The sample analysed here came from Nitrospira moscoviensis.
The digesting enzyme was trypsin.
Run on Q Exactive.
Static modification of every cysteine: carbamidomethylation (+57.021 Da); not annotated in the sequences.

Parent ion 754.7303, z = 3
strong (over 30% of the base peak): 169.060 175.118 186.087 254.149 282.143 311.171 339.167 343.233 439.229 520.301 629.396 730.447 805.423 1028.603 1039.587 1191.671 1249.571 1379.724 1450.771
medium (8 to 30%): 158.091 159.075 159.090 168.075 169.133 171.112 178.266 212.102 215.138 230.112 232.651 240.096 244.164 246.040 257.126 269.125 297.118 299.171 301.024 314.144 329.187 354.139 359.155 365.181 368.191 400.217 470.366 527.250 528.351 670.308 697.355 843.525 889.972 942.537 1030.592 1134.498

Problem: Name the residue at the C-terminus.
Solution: Lysine (K).

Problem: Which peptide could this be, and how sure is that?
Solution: GQQGIGISAAGMYGQLTTGKPVK
Estimated probability: 99%

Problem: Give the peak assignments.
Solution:
b2 186.087
y3 343.233
y10 1028.603
b2-17 169.060
y13 1379.724
y7 730.447
y14 1450.771
y6 629.396
y11 1191.671
b3-17 297.118
y5 528.351
SA internal 159.075
y8 843.525
b4-17 354.139
LT internal 215.138
QGI internal 299.171
b3 314.144
a2 158.091
SAA internal 230.112
y18^2 889.972
SAA-18 internal 212.102
QQ internal 257.126
GQLT internal 400.217
b2-18 168.075
GI internal 171.112

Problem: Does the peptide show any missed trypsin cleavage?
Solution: No missed sites.

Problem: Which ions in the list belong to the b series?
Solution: b2 and b3.

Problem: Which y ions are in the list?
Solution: y3, y5, y6, y7, y8, y10, y11, y13, y14 and y18.